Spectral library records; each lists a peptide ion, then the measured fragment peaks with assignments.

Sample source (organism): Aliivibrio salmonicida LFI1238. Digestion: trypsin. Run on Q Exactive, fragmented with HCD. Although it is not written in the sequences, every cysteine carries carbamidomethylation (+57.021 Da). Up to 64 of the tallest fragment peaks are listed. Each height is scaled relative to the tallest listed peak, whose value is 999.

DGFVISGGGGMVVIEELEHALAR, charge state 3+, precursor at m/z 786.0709
169.0970	169	?
171.1128	96	?
173.0558	97	b2
175.1190	202	y1
183.1492	150	?
185.1649	136	?
186.1236	91	?
191.1179	215	?
197.1286	119	?
201.1232	168	int(IS)
214.1184	165	?
215.1391	98	?
219.1128	616	?
219.1490	207	int(FV-CO)
229.1186	114	?
234.1451	154	?
246.1562	103	y2
247.1439	118	int(FV)
268.1655	145	?
275.1029	239	?
284.1357	95	?
292.1295	358	a3
298.1148	158	?
313.1877	122	?
320.1241	999	b3
360.1347	122	?
371.1676	97	?
373.1866	135	?
376.2189	206	?
382.2081	183	?
391.1973	310	a4
419.1918	299	b4
429.1552	219	?
430.2776	153	y4
447.1659	160	?
481.2777	251	?
500.2865	113	?
505.2611	98	?
528.2242	150	?
546.2315	203	?
567.3389	271	y5
599.3572	105	?
618.3453	298	?
661.3510	101	?
696.3757	155	y6
717.4141	249	?
758.3821	102	?
774.4350	119	?
788.4501	154	?
809.4620	148	y7
869.4504	122	y17 2+
902.4927	419	?
912.9677	250	y18 2+
913.4675	324	y18 2+ M+1
938.5128	182	y8
969.5134	266	y19 2+
993.4996	97	?
1015.5749	119	?
1067.5481	385	y9
1116.6239	113	?
1180.6329	731	y10
1279.6989	651	y11
1378.7688	274	y12
1446.7336	101	?
ID confidence: high, 99%

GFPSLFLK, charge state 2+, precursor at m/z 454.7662
70.0657	633	Imm-P
72.0814	91	?
84.0449	36	?
84.0813	84	Imm-K-NH3
86.0969	331	Imm-L/I
88.0398	11	?
92.1738	15	?
102.0551	12	?
116.0710	15	?
120.0809	760	Imm-F
129.1022	198	y1-H2O
130.0652	10	?
130.0863	93	y1-NH3
136.0756	35	?
143.1181	16	?
147.1127	153	y1
157.0970	87	int(PS-CO)
167.0814	36	int(PS-H2O)
171.1125	14	?
175.1188	38	?
177.1021	999	a2
185.0919	106	int(PS)
201.1231	23	int(SL)
205.0970	98	b2
233.1642	47	int(LF-CO)
242.1860	12	y2-H2O
252.1704	11	?
260.1965	66	y2
261.1596	43	int(LF)
270.1808	16	?
280.1652	91	int(PSL-H2O)
298.1758	105	int(PSL)
348.1914	49	int(SLF)
352.7202	291	y6 2+
407.2642	46	y3
417.2491	73	y7-H2O 2+
421.2550	13	?
427.2332	26	?
445.2439	77	int(FPSL)
492.2919	28	?
520.3486	39	y4
530.3334	21	?
540.3177	11	?
558.3281	13	int(PSLFL)
607.3807	123	y5
639.3602	26	?
704.4337	73	y6
ID confidence: high, 99%

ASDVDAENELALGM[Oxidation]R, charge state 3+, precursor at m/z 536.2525
120.0810	164	?
129.1024	316	?
130.0863	86	?
131.0816	184	a2
136.0758	228	?
141.0659	96	b2-H2O
143.1180	95	?
147.1128	124	?
149.0450	89	?
157.1336	171	?
158.0924	107	y1-NH3
159.0764	259	b2
167.0554	129	?
169.1336	89	?
171.1128	97	?
171.1491	170	?
175.1190	360	y1
185.1285	124	?
185.1649	137	?
187.0714	123	?
187.1078	225	?
197.1283	77	?
199.1441	113	?
201.1233	116	?
213.1597	80	?
215.1027	123	?
226.0822	174	?
239.0946	88	?
244.0926	226	?
246.6339	90	y4 2+
251.1502	150	?
256.0927	235	b3-H2O
274.1032	255	b3
281.0511	105	?
299.0616	819	?
303.1775	717	?
315.1776	538	y3-CH4SO
316.1142	77	int(DAE)
330.1293	97	int(DVD)
344.1273	146	?
344.9761	79	?
345.1765	161	a4
359.0281	100	?
373.1712	85	b4
379.1756	682	y3
397.1531	152	?
409.2299	118	?
415.0365	208	?
415.1629	137	?
418.2049	82	?
428.2614	597	y4-CH4SO
488.1996	108	b5
492.2600	551	y4
499.2987	999	y5-CH4SO
546.3000	213	?
559.1989	86	?
563.2969	775	y5
612.3826	307	y6-CH4SO
659.3837	157	?
676.3807	227	y6
707.3173	84	?
771.3702	274	?
873.4683	96	?
931.3624	189	b9
ID confidence: high, 99%

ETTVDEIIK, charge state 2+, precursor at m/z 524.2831
73.0848	57	?
74.0607	497	Imm-T
84.0450	398	Imm-E-H2O
84.0814	337	Imm-K-NH3
86.0970	999	Imm-L/I
87.0559	80	?
101.0714	417	?
102.0554	220	a1
110.0716	114	?
120.0810	603	?
129.0660	73	?
129.1024	587	y1-H2O
130.0864	260	y1-NH3
136.0758	573	?
140.0707	265	?
147.1128	522	y1
155.1177	94	?
157.0974	71	?
157.1337	73	?
158.0813	80	?
159.1130	81	?
167.0816	65	?
173.1286	360	?
175.1190	152	?
183.1495	93	?
185.0921	308	?
195.0766	109	?
196.1445	148	?
197.1283	113	?
201.1236	112	?
203.1028	169	a2
213.0871	163	b2-H2O
214.1550	148	?
219.1492	338	?
223.1071	53	?
224.1394	70	?
226.1188	79	?
231.0976	60	b2
242.1499	53	?
245.0767	178	?
247.1442	157	?
260.1967	268	y2
268.1289	87	?
276.1344	150	?
278.1133	72	?
279.6533	81	?
296.1239	121	?
314.1343	74	b3-H2O
344.1453	73	int(VDE)
349.1871	123	?
358.1607	172	int(DEI)
373.2807	67	y3
375.2025	147	?
385.2086	57	?
441.7503	71	?
502.3242	99	y4
558.2997	384	?
617.3505	430	y5
671.3826	105	?
695.3479	84	?
716.4193	153	y6
799.4419	62	?
808.4326	66	?
817.4670	57	y7
ID confidence: high, 99%

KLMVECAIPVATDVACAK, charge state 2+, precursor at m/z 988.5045
147.1128	49	y1
169.1335	51	int(PV-CO)
183.1492	66	?
185.1283	77	int(AI)
197.1280	48	int(PV)
197.1646	51	?
203.1211	38	?
204.0798	35	int(CA-CO)
215.1210	50	?
218.1497	83	y2
224.1758	58	b2-H2O
232.0750	83	int(CA)
242.1861	46	b2
245.1316	38	int(LM)
268.1657	69	int(PVA)
270.1080	53	?
290.0800	37	int(EC)
298.2120	106	?
343.1069	57	int(ECA-H2O)
345.1587	64	int(CAI)
355.2161	93	b3-H2O
360.1588	40	int(MVE)
361.1173	72	int(ECA)
369.2133	36	int(PVAT)
373.2259	85	b3
378.1803	222	y3
440.2140	38	?
444.2997	58	a4
449.2175	241	y4
460.1855	36	int(VECA)
466.2274	53	?
472.2949	107	b4
474.2025	41	int(ECAI)
484.2377	151	int(PVATD)
548.2863	210	y5
573.3431	39	a5
583.3026	56	?
591.2268	57	?
601.3388	65	b5
654.3459	47	?
663.3116	57	y6
704.3099	80	?
761.3696	39	b6
764.3597	92	y7
784.3659	45	?
804.4134	49	a7
814.3798	42	?
832.4036	195	b7
835.3969	149	y8
885.4116	35	?
917.4942	73	a8
927.4731	34	b8-H2O
934.4653	35	y9
945.4891	414	b8
1013.5063	42	y10-H2O
1031.5182	999	y10
1127.5081	47	?
1141.6036	38	b10
1144.6028	157	y11
1215.6464	92	y12
1375.6715	115	y13
1504.7106	108	y14
1604.7788	44	?
1734.8174	34	y16
ID confidence: high, 99%

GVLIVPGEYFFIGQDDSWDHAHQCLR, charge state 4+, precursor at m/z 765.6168
213.1597	226	?
215.1390	135	?
225.1596	227	?
227.1027	603	?
227.1753	336	?
228.1344	144	?
239.1752	137	?
242.1498	147	?
243.1339	156	?
244.0928	135	?
244.1288	235	?
253.0928	146	?
256.1655	210	?
270.1812	999	b3
284.1242	614	int(PGE)
284.1969	517	?
321.1773	126	?
355.1612	827	?
355.2340	148	?
355.2699	150	a4
369.2494	161	?
383.2652	377	b4
392.1710	306	?
394.1247	141	?
419.1928	166	?
426.1982	247	?
447.1877	271	int(PGEY)
448.2342	168	y3
461.2282	141	y7 2+
555.2346	800	?
558.3243	190	?
576.2922	268	y4
594.2562	136	int(PGEYF)
621.2598	134	?
629.7714	288	?
655.2968	211	y10 2+
686.2748	780	?
694.2880	163	?
712.8083	185	y11 2+
713.3590	295	?
719.4210	174	?
741.3266	163	int(PGEYFF)
784.3887	302	y6
823.3314	371	?
833.3432	893	?
860.0420	157	y21 3+
862.8630	739	y14 2+
904.3793	548	?
915.4770	129	?
919.4073	287	y15 2+
921.4520	394	y7
936.4160	436	?
946.5030	157	?
985.4398	165	?
992.9406	211	y16 2+
993.4387	331	y16 2+ M+1
1019.4683	268	?
1032.4374	328	?
1036.4755	166	y8
1049.5044	237	?
1066.4686	164	y17 2+
1161.4807	155	?
1180.5400	127	?
1258.5348	580	?
ID confidence: high, 99%